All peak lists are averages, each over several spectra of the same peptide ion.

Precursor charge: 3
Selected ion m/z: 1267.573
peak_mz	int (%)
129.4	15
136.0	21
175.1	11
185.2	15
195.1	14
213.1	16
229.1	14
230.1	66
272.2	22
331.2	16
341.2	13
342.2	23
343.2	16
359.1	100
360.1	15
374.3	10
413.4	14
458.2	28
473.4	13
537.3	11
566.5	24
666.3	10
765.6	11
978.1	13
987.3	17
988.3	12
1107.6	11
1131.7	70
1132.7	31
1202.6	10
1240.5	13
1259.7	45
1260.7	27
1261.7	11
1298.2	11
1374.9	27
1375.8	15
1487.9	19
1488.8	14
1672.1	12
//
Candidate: DNEVYEEDLVDYEEEVEN(deam)VIDGAPTNGSSDVVKK
Confidence: leaning
Also possible: DNEVYEEDLVDYEEEVENVIDGAPTN(deam)GSSDVVKK (doubtful)
Labelled peaks (best match):
  374.3 y3
  473.4 y4
  1131.7 y11
  566.5 y11^2
  1202.6 y12
  1259.7 y13
  1374.9 y14
  1487.9 y15
  1240.5 y23^2
  1298.2 y24^2
  1672.1 y30^2
  230.1 b2
  359.1 b3
  458.2 b4
  1107.6 b9
  213.1 b2-17
  341.2 b3-18
  342.2 b3-17
  331.2 a3
  136.0 Imm-Y
  360.1 b3 M+1
  1132.7 y11 M+1
  1260.7 y13 M+1
  1375.8 y14 M+1
  1488.8 y15 M+1

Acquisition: Organism: Zea mays. Tandem mass spectra were obtained by HCD. Fragment masses are of low resolution, good to about 0.5 m/z.